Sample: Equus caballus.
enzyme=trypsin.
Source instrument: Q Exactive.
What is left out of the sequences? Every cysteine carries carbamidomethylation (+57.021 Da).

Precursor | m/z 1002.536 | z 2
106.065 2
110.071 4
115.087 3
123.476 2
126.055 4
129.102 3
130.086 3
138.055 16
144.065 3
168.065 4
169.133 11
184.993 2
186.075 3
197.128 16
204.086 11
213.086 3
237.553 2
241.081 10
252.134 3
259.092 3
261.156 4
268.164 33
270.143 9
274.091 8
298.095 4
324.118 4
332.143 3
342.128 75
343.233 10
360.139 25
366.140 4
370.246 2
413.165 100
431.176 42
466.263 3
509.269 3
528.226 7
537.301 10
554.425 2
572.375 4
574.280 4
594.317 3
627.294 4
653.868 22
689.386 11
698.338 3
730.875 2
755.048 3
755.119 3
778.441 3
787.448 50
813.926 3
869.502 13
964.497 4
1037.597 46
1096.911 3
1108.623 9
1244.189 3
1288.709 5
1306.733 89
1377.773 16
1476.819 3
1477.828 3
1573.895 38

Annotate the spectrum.
m/z 343.233: y3 +PVK
m/z 572.375: y5 +KT
m/z 869.502: y8 +PAE
m/z 1037.597: y10 +PA
m/z 1108.623: y11 +A
m/z 1306.733: y13 +PT
m/z 653.868: y13^2+
m/z 1377.773: y14 +A
m/z 689.386: y14^2+
m/z 1476.819: y15 +V
m/z 1573.895: y16 +P
m/z 787.448: y16^2+
m/z 259.092: b2 +(+42.01)-SE
m/z 360.139: b3 +T
m/z 431.176: b4 +A
m/z 528.226: b5 +P
m/z 627.294: b6 +V
m/z 698.338: b7 +A
m/z 129.102: y1-H2O
m/z 130.086: y1-NH3
m/z 1288.709: y13-H2O
m/z 778.441: y16-H2O^2+
m/z 241.081: b2-H2O
m/z 342.128: b3-H2O
m/z 413.165: b4-H2O
m/z 332.143: a3
m/z 169.133: int PV-CO
m/z 197.128: int PV
m/z 252.134: int TAP-H2O
m/z 268.164: int APV
m/z 270.143: int TAP
m/z 466.263: int PVAPT
m/z 537.301: int PVAPTA
m/z 1477.828: y15 iso1

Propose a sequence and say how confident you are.
(+42.01)-SETAPVAPTAPAPAEKTPVK
P(correct): 0.99
Runners-up: -

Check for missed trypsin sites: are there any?
1, after K16.

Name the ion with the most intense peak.
m/z 413.165 is assigned as b4-H2O, that is, the first 4 residues (SETA), charge 1+ after loss of water.

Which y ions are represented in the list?
y3, y5, y8, y10, y11, y13, y14, y15 and y16.